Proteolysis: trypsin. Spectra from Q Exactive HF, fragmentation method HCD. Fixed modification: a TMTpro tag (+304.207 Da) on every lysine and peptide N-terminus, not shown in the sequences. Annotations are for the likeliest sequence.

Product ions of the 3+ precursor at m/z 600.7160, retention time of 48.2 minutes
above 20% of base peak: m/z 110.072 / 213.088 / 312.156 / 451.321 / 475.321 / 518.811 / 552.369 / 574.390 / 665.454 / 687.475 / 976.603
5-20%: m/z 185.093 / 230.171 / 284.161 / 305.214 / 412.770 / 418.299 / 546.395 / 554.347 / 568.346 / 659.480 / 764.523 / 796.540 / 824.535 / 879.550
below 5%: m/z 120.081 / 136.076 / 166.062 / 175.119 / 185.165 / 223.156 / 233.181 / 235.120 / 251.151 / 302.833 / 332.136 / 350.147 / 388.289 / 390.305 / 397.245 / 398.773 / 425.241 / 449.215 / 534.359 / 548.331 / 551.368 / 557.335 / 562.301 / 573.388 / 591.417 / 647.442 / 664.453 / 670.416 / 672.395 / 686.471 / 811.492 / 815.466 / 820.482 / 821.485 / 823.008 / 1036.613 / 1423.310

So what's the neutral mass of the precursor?
The calculation (m/z − 1.00728) × 3 returns 1799.126 Da.

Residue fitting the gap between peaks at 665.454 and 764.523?
Difference 99.069, in line with valine (V) (residue mass 99.068).

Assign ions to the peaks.
110.072  Imm-H
185.093  PD-CO internal
213.088  PD internal
223.156  LH-CO internal
235.120  HP internal
251.151  LH internal
305.214  cleaved tag
312.156  PDV internal
350.147  HPD internal
390.305  a1
412.770  b5++
418.299  b1
425.241  PDVI internal
449.215  HPDV internal
451.321  y1
475.321  b2
518.811  b7++
534.359  y2-H2O
546.395  a3
548.331  y7-H2O++
552.369  y2
557.335  y7++
568.346  b8++
574.390  b3
647.442  y3-H2O
659.480  a4
665.454  y3
687.475  b4
764.523  y4
796.540  a5
824.535  b5
879.550  y5
976.603  y6
1036.613  b7

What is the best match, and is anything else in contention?
LGVLHPDVITK, 99%

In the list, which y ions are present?
y1, y2, y3, y4, y5, y6 and y7.

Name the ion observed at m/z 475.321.
The signal at m/z 475.321 corresponds to b2, namely the first 2 residues (LG), charge 1+.

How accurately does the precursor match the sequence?
The theoretical value, m/z 600.7128, yields a relative error of +5.3 ppm.